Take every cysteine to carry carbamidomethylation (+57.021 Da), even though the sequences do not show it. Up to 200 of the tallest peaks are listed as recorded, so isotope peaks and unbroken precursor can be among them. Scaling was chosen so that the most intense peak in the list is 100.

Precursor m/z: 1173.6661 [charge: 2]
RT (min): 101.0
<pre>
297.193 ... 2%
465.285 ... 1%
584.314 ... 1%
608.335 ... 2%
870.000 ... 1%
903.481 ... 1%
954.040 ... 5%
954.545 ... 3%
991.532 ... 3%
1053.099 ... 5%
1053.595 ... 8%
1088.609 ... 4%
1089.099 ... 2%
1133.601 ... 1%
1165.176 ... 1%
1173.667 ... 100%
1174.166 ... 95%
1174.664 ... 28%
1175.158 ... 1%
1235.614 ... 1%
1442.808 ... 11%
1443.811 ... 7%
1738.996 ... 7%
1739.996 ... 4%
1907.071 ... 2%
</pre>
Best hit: VAAPTPAPAKPLVAAPAPAAPAPSGR [0.90]
Mods: none | Mass error: -1.8 ppm | Backbone bonds with an ion: 8 of 25 | Organism: Pseudomonas putida | Precursor neutral mass: 2345.318 Da | Order not shown by the fragments: V1-A2, P4-T5, P6-A7, P8-K10, P11-V13, P16-A20, P21-R26
Peak assignments: PAK internal 297.193; PAPAK internal 465.285; y6 584.314; b7 608.335; y19++ 870.000; y21++ 954.040; y21++ isotope 954.545; y11 991.532; y23++ 1053.099; y23++ isotope 1053.595; y24++ 1088.609; y13 1133.601; parent++ 1173.667; parent++ isotope 1174.166; parent++ 2nd isotope 1174.664; parent++ 3rd isotope 1175.158; y16 1442.808; y16 isotope 1443.811; y19 1738.996; y19 isotope 1739.996; y21 1907.071

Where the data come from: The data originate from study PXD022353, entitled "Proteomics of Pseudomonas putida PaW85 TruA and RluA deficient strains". The sample comes from Pseudomonas putida KT2440. Experimental condition: strain: PaW85 (KT2440 isogenic); material: whole cells; genotype: truA deletion; medium: M9 glucose + casamino acids; time: mid-log phase. The protease used was trypsin. Mass spectrometer: LTQ Orbitrap XL.